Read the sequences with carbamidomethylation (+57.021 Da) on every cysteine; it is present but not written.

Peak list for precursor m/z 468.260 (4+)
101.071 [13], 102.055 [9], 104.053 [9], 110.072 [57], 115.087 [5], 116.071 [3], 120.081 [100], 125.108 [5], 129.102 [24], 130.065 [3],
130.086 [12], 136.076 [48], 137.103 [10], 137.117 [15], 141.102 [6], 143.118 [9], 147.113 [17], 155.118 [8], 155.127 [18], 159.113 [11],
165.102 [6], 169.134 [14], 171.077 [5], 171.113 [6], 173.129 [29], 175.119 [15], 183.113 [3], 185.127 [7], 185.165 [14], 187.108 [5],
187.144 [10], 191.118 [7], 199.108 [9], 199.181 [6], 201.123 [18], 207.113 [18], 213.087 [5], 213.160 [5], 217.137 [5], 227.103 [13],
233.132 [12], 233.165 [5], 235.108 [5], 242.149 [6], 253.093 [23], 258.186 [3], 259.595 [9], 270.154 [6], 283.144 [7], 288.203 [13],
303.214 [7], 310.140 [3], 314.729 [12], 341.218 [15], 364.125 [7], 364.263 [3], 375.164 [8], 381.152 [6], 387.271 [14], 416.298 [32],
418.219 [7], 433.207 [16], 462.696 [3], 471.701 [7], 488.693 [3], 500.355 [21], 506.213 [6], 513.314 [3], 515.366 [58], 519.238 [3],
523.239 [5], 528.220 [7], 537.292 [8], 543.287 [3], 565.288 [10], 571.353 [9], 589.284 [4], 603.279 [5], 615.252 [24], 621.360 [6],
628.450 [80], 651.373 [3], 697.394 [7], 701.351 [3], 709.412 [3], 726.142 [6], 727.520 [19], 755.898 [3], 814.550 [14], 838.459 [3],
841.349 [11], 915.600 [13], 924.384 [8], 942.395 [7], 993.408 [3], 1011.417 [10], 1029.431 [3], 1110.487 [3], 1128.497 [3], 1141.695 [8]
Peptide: LSFQHDPETSVLVLRK at M+1
Estimated confidence: 0.75
Close rivals: LSFQ(deam)HDPETSVLVLRK (0.15)
From protein: Neutral alpha-glucosidase AB (GANAB, Q14697)
Taxon: Homo sapiens
Measured neutral mass: 1869.011 Da (M+1 peak)
Identified fragments (top candidate): 101.071 is immonium Q, 102.055 is immonium E, 110.072 is immonium H, 120.081 is immonium F, 129.102 is y1-H2O, 130.086 is y1-NH3, 147.113 is y1, 159.113 is int SV-CO, 173.129 is a2, 183.113 is b2-H2O, 185.165 is int VL-CO, 187.108 is int SV, 199.108 is int PE-CO, 201.123 is b2, 207.113 is int SF-CO, 213.087 is int DP, 213.160 is int VL, 227.103 is int PE, 235.108 is int SF, 253.093 is int HD, 258.186 is y4++, 303.214 is y2, 314.729 is y5++, 364.263 is y6++, 381.152 is int QHD, 416.298 is y3, 515.366 is y4, 519.238 is b9-H2O++, 528.220 is int FQHD, 571.353 is y10++, 628.450 is y5, 697.394 is y12++, 727.520 is y6, 814.550 is y7, 915.600 is y8, 1141.695 is y10

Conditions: Derived from Homo sapiens. Experimental condition: strain: HEK293; material: cells; method: SILAC labelling; fraction: 05. enzyme=trypsin. Fragmentation | HCD.